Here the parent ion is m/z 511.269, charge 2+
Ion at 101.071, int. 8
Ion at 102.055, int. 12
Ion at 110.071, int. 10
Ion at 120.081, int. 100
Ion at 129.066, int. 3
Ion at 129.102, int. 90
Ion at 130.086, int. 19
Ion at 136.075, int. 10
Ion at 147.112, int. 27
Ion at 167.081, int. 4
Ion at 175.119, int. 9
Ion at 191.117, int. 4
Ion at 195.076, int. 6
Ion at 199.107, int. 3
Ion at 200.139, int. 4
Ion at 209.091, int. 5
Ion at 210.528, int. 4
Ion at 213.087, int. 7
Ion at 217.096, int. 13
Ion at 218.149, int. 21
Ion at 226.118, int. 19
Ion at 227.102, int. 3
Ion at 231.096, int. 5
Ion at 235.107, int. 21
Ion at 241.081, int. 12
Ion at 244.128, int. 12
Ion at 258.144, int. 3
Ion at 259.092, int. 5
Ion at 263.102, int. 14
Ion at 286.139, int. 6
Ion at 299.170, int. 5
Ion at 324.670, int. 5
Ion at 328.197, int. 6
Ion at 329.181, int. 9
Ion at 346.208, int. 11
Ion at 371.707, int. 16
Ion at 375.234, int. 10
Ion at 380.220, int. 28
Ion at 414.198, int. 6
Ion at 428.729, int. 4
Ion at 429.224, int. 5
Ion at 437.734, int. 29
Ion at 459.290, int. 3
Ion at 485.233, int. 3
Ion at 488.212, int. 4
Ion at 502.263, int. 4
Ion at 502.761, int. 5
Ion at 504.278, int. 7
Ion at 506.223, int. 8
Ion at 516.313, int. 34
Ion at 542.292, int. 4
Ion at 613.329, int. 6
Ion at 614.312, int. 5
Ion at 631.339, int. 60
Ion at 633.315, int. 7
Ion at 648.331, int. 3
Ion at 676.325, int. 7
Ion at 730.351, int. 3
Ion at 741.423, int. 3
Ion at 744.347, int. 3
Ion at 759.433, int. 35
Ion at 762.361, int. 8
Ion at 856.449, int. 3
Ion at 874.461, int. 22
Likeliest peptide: FDKDGLQAK
Reliability: 99%
Monoisotopic mass: 1020.5240 Da
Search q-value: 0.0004
Protein match: Endothelin-converting enzyme 1-like (LOC116308221, A0A6P8J499)
Position in protein: 247-255
Precursor neutral mass: 1020.523 Da
Order taken from the database: none
Fragment assignments:
ion	m/z
imm Q	101.071
imm F	120.081
y1-H2O+	129.102
y1-NH3+	130.086
y1+	147.112
y2-H2O+	200.139
y2+	218.149
a2+	235.107
internal DK	244.128
b2+	263.102
internal DGL	286.139
internal GLQ	299.170
y3-H2O+	328.197
y3-NH3+	329.181
y3+	346.208
y7-NH3++	371.707
y7++	380.220
internal DGLQ	414.198
y8-H2O++	428.729
y8-NH3++	429.224
y8++	437.734
y4+	459.290
b4-H2O+	488.212
p-H2O++	502.263
p-H2O++ M+1	502.761
b4+	506.223
y5+	516.313
y6-H2O+	613.329
y6-NH3+	614.312
y6+	631.339
a6+	648.331
b6+	676.325
y7-H2O+	741.423
y7+	759.433
y8-H2O+	856.449
y8+	874.461

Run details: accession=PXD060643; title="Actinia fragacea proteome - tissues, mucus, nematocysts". The specimen is from Actinia fragacea. Sample conditions: extract: SDT buffer protein extract, trypsin digest. The proteins had been digested by trypsin. Precursors were fragmented using HCD; instrument: Q Exactive HF.